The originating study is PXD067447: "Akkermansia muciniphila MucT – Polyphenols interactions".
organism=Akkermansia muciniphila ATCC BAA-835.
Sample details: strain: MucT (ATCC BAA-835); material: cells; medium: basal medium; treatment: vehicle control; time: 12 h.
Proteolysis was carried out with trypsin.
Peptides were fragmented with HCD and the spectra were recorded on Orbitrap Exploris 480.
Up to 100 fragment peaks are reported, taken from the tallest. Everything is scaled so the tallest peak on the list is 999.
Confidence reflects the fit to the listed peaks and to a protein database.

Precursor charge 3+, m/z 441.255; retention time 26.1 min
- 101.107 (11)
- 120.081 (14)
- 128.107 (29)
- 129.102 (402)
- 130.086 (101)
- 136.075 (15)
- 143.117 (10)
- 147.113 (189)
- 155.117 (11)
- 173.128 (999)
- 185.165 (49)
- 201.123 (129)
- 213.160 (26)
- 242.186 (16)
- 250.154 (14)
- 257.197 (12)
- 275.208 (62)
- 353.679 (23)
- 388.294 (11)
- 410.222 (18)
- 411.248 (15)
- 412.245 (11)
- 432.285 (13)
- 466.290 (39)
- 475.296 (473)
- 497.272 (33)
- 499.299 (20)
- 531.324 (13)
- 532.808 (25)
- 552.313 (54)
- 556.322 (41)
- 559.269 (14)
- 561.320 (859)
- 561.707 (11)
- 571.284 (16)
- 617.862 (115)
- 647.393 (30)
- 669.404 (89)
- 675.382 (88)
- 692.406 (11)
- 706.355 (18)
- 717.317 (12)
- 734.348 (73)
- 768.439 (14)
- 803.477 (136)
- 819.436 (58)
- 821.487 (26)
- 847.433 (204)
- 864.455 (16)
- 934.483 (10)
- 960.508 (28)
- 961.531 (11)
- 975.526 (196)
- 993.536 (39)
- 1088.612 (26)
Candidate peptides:
1. SLGDIREYLKK [secure, 99%]
Formula: C59H100N16O18; Explained intensity: 71%; Bond coverage: 7 of 10; Taxon: Akkermansia muciniphila
Peak identities: {"173.128": "a2", "561.320": "y9(2+)", "475.296": "y7(2+)", "129.102": "y1-H2O", "147.113": "y1", "201.123": "b2", "617.862": "y10(2+)", "130.086": "y1-NH3", "275.208": "y2", "552.313": "y9-H2O(2+)", "466.290": "y7-H2O(2+)", "532.808": "y8(2+)", "242.186": "LK internal", "136.075": "Y immonium", "257.197": "y2-H2O", "412.245": "y10(3+)", "101.107": "K immonium", "388.294": "y3"}